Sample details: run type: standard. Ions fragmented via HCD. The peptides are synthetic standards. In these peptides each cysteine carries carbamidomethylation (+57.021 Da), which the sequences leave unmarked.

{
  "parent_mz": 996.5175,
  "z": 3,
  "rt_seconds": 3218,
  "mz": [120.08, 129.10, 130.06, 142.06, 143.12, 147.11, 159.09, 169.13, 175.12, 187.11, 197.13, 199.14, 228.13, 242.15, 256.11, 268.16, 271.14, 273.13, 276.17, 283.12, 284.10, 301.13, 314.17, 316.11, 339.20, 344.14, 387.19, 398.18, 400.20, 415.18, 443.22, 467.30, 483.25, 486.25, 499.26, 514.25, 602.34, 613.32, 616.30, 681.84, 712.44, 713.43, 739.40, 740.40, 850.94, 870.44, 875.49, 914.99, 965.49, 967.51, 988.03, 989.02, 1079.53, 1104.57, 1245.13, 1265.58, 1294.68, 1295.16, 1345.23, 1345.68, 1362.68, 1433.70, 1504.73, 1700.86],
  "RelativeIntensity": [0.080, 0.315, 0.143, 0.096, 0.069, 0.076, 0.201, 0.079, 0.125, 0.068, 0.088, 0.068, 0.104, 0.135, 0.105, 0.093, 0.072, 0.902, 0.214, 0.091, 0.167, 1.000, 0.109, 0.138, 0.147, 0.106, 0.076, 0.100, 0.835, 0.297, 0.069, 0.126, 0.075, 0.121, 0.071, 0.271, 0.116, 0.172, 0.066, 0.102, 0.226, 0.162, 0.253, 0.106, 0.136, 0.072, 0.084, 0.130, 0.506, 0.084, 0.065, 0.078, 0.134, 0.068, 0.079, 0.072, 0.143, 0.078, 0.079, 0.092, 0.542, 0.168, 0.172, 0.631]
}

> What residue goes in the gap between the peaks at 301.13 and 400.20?
Gap: 99.07 | Match: valine (V) | Residue mass: 99.07

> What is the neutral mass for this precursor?
Taking the proton mass 1.00728 off the m/z and then multiplying by 3 gives 2986.531 Da.

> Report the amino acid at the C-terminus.
Arginine, symbol R.

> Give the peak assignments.
175.12 y(1) +R
602.34 y(4) +WLQ
739.40 y(5) +H
965.49 y(7) +PE
483.25 y(7)^2
1079.53 y(8) +N
1362.68 y(10) +PW
681.84 y(10)^2
1433.70 y(11) +A
1504.73 y(12) +A
1700.86 y(14) +PV
850.94 y(14)^2
914.99 y(15)^2 +K
1245.13 y(21)^2
1294.68 y(22)^2 +V
301.13 b(2) +NW
400.20 b(3) +V
499.26 b(4) +V
283.12 b(2)-H2O
284.10 b(2)-NH3
273.13 a(2)
169.13 internal PV-CO
197.13 internal PV
199.14 internal VV
242.15 internal LQ
268.16 internal PVA
276.17 internal FK
314.17 internal DVV
316.11 internal AED
339.20 internal PVAA
344.14 internal EDV
398.18 internal PWN
415.18 internal VAED
120.08 F immonium
159.09 W immonium

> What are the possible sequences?
NWVVAEDVVFKPVAAPWNPEHWLQR
Confidence in the match: 0.99
Also possible: none

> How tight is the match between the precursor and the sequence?
The calculated m/z is 996.5154, so the error is +2.2 ppm.

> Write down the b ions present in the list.
b2, b3 and b4.